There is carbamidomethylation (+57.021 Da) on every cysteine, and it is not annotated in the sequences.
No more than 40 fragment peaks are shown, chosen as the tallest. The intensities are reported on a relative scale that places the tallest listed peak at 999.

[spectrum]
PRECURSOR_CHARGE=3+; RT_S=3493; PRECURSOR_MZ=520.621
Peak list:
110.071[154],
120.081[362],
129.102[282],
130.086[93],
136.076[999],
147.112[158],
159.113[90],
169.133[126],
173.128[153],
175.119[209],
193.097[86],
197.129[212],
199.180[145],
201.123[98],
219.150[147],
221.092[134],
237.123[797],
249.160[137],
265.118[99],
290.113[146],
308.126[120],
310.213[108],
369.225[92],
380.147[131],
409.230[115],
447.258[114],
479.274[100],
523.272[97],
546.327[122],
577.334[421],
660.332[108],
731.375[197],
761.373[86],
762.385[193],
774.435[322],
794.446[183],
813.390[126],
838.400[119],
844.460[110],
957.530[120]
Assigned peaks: y1 = 175.119 | y3 = 409.230 | y4 = 523.272 | y5 = 660.332 | y6 = 731.375 | y7 = 844.460 | y8 = 957.530 | y8++ = 479.274 | y10++ = 577.334 | y12+++ = 447.258 | b2 = 221.092 | b3 = 308.126 | b3-H2O = 290.113 | a2 = 193.097 | VP-CO internal = 169.133 | VP internal = 197.129 | PVL internal = 310.213 | imm H = 110.071 | imm Y = 136.076
Suggested sequence: YGSVPVLLAHNPHR
Confidence in the match: 0.99
Also possible: none in contention
Calculated monoisotopic mass: 1558.8368 Da
Intensity explained: 48%
Cleavages seen: 10 of 13
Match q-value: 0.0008
Source protein: Neutral alpha-glucosidase AB (GANAB, Q14697)
Taxon: Homo sapiens

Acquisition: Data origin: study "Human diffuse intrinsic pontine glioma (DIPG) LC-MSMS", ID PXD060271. Taxonomy: Homo sapiens. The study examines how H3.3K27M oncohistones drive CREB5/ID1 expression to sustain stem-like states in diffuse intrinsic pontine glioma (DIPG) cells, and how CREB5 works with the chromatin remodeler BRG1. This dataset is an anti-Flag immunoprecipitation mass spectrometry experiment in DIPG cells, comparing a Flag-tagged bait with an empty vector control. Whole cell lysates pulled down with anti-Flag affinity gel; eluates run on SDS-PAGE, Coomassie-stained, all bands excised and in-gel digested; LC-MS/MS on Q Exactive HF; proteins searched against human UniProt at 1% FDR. Sample details: material: cells; extract: anti-Flag immunoprecipitation. The digesting enzyme was trypsin. Mass spectrometer Q Exactive HF, fragmentation HCD.